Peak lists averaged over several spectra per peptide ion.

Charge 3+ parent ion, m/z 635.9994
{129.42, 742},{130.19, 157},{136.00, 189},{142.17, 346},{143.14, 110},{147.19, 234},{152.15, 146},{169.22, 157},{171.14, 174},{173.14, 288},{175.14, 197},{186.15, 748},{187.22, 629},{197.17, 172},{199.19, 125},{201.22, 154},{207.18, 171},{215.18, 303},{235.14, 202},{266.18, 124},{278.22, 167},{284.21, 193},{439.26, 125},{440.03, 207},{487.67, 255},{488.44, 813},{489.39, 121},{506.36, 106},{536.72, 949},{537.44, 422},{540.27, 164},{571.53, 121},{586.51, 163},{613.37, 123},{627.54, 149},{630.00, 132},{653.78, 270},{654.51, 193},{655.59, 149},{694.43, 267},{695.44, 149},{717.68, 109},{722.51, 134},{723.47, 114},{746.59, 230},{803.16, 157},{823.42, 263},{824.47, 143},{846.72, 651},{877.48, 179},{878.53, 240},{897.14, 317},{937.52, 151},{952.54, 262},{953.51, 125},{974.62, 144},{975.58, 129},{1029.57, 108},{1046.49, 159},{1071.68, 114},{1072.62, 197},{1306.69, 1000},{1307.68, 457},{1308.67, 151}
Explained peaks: 147.19 -> y1 | 197.17 -> b2-H2O | 215.18 -> b2 | 278.22 -> y2 | 284.21 -> b3-H2O | 506.36 -> y4 | 653.78 -> y12^2 | 694.43 -> y6 | 695.44 -> y6 iso1 | 746.59 -> y14^2 | 803.16 -> y15^2 | 823.42 -> y7 | 824.47 -> y7 iso1 | 846.72 -> y16^2 | 897.14 -> y17^2 | 952.54 -> y8 | 953.51 -> y8 iso1 | 1306.69 -> y12 | 1307.68 -> y12 iso1
Proposed peptide: LTSIGKPSGIEESTEVMK - almost certain, 99%
Molecular formula: C81H140N20O30S
Share of listed intensity explained: 34%
Residues the ladder does not order: G5-K6, P7-I10, S13-T14, E15-V16

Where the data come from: Species: Zea mays. Fragmentation | HCD. Low-resolution MS/MS; allow 0.5 m/z on fragment masses.